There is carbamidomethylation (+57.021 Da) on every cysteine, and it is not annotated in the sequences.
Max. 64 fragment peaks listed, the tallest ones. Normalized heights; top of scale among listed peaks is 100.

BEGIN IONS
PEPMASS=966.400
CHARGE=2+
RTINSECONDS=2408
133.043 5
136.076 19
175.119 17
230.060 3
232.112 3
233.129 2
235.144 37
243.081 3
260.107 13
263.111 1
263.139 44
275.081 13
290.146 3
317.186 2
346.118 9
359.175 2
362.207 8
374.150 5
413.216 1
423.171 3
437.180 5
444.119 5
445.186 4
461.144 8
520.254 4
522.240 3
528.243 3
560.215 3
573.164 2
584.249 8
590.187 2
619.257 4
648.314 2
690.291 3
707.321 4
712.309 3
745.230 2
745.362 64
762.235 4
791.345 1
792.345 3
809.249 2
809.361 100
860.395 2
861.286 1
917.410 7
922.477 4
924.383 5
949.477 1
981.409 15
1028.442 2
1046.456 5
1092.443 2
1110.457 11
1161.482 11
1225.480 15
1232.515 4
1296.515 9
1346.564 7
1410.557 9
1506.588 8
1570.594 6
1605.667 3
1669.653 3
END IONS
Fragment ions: 175.119 [y1 +R], 290.146 [y2 +D], 437.180 [y3 +M(ox)], 584.249 [y4 +F], 712.309 [y6 +GA], 809.361 [y7 +P], 924.383 [y8 +D], 981.409 [y9 +G], 1110.457 [y10 +E], 1225.480 [y11 +D], 1296.515 [y12 +A], 1410.557 [y13 +N], 1570.594 [y14 +C], 1669.653 [y15 +V], 263.139 [b2 +YV], 362.207 [b3 +V], 522.240 [b4 +C], 707.321 [b6 +NA], 520.254 [y4-CH4SO], 648.314 [y6-CH4SO], 745.362 [y7-CH4SO], 791.345 [y7-H2O], 860.395 [y8-CH4SO], 917.410 [y9-CH4SO], 1046.456 [y10-CH4SO], 1092.443 [y10-H2O], 1161.482 [y11-CH4SO], 1232.515 [y12-CH4SO], 1346.564 [y13-CH4SO], 1506.588 [y14-CH4SO], 1605.667 [y15-CH4SO], 619.257 [b5-NH3], 690.291 [b6-NH3], 235.144 [a2], 232.112 [internal-VC-CO], 260.107 [internal-VC], 275.081 [internal-CN], 346.118 [internal-CNA], 359.175 [internal-VVC], 374.150 [internal-VCN], 423.171 [internal-GAFM(ox)], 445.186 [internal-VCNA], 461.144 [internal-CNAD], 133.043 [immonium C(cam)], 136.076 [immonium Y]
Candidate: YVVCNADEGDPGAFM(ox)DR - confident, 99%
Modifications: oxidation on M15
Chemical formula: C80H118N22O30S2
Theoretical neutral mass: 1930.7826 Da
Precursor neutral mass: 1930.785 Da
Order not fixed by the main ion series: Y1-V2, G12-A13

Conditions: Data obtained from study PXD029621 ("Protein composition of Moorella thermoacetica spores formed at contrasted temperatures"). Origin (species): Moorella thermoacetica ATCC 39073. Recorded for this sample: strain: ATCC 39073; material: spores; treatment: sporulation at 55 °C; medium: meat liver agar; extract: total spore protein extract. Digestion: trypsin. Spectra were acquired by HCD fragmentation; the instrument was Exactive Plus.